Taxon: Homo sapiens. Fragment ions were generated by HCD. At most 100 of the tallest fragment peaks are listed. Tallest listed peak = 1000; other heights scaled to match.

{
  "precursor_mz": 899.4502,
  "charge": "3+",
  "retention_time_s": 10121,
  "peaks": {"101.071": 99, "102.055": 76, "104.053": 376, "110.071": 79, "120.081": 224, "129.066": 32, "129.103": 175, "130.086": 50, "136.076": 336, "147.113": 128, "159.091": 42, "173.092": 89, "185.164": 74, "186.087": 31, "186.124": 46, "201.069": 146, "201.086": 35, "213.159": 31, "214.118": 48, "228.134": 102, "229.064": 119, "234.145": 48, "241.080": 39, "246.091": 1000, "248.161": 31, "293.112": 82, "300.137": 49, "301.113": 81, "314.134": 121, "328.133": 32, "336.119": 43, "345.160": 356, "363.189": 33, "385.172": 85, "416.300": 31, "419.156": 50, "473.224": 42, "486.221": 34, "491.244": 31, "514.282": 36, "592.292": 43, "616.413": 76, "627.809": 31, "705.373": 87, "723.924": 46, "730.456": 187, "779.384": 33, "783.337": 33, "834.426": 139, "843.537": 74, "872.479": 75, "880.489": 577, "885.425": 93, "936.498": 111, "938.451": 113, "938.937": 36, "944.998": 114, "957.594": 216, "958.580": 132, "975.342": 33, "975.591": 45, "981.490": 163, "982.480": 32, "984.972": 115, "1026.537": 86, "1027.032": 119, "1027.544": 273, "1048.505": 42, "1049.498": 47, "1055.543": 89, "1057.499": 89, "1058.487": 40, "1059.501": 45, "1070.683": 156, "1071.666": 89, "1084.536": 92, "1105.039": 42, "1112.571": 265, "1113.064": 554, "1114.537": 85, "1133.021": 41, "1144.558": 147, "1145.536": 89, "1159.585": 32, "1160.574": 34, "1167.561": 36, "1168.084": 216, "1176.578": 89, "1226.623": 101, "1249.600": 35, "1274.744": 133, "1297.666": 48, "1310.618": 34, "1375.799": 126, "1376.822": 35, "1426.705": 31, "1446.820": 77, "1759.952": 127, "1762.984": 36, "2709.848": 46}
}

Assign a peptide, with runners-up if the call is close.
{"MNVQGDYEPTDATGFININSLRLK": "99%"}

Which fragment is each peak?
147.113 (y1), 416.300 (y3), 616.413 (y5), 730.456 (y6), 843.537 (y7), 957.594 (y8), 1070.683 (y9), 1274.744 (y11), 1375.799 (y12), 1446.820 (y13), 723.924 (y13++), 1759.952 (y16), 880.489 (y16++), 944.998 (y17++), 1026.537 (y18++), 1112.571 (y20++), 1176.578 (y21++), 246.091 (b2), 345.160 (b3), 473.224 (b4), 129.103 (y1-H2O), 130.086 (y1-NH3), 936.498 (y17-NH3++), 1168.084 (y21-NH3++), 229.064 (b2-NH3), 328.133 (b3-NH3), 173.092 (int. AT), 186.087 (int. QG), 186.124 (int. NV-CO), 214.118 (int. NV), 228.134 (int. VQ), 293.112 (int. YE), 301.113 (int. QGD), 314.134 (int. PTD), 336.119 (int. GDY), 385.172 (int. PTDA), 486.221 (int. PTDAT), 101.071 (imm(Q)), 102.055 (imm(E)), 104.053 (imm(M)), 120.081 (imm(F)), 136.076 (imm(Y)), 1027.032 (y18++ isotope), 1113.064 (y20++ isotope)

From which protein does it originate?
Argininosuccinate synthase (ASS1, P00966), residues 377 to 400.

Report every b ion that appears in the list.
b2, b3 and b4.